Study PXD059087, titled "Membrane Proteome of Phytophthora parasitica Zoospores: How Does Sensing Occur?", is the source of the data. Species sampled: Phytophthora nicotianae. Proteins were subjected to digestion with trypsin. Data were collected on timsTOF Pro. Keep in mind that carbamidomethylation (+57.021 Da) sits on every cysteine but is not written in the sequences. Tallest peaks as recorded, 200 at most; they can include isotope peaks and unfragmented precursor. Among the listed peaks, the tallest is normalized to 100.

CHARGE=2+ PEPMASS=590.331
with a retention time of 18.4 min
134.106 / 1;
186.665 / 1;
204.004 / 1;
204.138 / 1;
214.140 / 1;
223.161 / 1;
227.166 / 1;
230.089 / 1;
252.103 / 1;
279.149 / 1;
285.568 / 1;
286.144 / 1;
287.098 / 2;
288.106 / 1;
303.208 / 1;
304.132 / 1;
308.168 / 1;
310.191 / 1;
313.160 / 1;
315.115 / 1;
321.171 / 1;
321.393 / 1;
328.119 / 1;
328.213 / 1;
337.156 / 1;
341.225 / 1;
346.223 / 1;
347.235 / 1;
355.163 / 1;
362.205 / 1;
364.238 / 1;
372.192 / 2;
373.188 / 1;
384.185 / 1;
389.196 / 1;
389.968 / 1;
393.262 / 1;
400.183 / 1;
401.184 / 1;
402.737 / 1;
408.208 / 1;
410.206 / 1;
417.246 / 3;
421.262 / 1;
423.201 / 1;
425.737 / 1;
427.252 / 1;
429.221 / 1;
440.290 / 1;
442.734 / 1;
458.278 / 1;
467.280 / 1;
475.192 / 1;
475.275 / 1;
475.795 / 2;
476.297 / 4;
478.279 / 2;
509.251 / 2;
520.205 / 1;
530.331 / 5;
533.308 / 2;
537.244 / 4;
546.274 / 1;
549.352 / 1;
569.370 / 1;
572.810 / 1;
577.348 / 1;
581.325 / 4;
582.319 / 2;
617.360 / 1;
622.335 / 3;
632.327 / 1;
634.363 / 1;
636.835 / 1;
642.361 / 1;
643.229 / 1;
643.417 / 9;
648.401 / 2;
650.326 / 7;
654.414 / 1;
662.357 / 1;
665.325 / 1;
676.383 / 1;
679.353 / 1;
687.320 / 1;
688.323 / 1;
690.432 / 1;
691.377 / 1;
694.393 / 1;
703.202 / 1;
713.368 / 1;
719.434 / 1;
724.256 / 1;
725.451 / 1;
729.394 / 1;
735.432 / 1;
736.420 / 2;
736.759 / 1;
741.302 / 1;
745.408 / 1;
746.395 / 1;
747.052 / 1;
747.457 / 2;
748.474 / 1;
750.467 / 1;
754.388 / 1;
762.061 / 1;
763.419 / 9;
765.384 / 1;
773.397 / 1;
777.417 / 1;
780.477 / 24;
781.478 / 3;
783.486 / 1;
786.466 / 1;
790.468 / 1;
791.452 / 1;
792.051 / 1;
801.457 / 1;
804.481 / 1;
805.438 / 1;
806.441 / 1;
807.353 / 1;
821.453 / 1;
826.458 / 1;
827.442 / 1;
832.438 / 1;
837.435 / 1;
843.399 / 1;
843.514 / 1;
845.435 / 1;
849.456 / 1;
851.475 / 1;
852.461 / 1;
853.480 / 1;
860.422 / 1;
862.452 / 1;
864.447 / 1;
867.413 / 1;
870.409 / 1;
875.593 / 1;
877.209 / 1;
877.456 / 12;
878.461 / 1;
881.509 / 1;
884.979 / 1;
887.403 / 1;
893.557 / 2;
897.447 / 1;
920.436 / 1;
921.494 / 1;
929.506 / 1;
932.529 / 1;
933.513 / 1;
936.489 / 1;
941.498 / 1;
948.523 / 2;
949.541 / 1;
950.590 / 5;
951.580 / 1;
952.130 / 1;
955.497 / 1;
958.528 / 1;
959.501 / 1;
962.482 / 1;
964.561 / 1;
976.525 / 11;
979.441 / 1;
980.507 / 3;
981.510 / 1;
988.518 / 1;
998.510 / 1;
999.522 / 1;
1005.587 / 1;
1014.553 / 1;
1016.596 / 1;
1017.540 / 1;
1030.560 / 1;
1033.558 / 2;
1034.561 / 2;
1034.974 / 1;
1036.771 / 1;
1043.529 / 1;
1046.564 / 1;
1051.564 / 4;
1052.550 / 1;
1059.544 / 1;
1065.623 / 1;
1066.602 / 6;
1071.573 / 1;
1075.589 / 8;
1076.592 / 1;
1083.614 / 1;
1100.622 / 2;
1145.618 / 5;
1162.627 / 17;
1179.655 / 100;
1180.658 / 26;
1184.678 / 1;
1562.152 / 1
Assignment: NDGIHIINVGK
Chance of being right: 99%
Runners-up: -
Modifications: none | Molecular formula: C51H86N16O16 | Share of listed intensity explained: 68% | Bonds covered: 10 of 10 | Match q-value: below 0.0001 | Residues the ladder does not order: none
Annotated peaks: y2 204.138, y3 303.208, y4 417.246, y5 530.331, y6 643.417, y7 780.477, y8 893.557, y9 950.590, y9++ 475.795, y10 1065.623, y10++ 533.308, b3 287.098, b4 400.183, b5 537.244, b6 650.326, b7 763.419, b8 877.456, b9 976.525, b10 1033.558, y9-NH3++ 467.280, b6-H2O 632.327, b7-H2O 745.408, b7-NH3 746.395, b8-NH3 860.422, b9-H2O 958.528, b9-NH3 959.501, a4 372.192, a5 509.251, a6 622.335, a8 849.456, precursor-H2O++ 581.325, precursor 1179.655, internal-IHI 364.238, internal-DGIH 423.201, internal-IINV 440.290, internal-HIIN 478.279, b4 isotope 401.184, y7 isotope 781.478, b8 isotope 878.461, b10 isotope 1034.561, precursor isotope 1180.658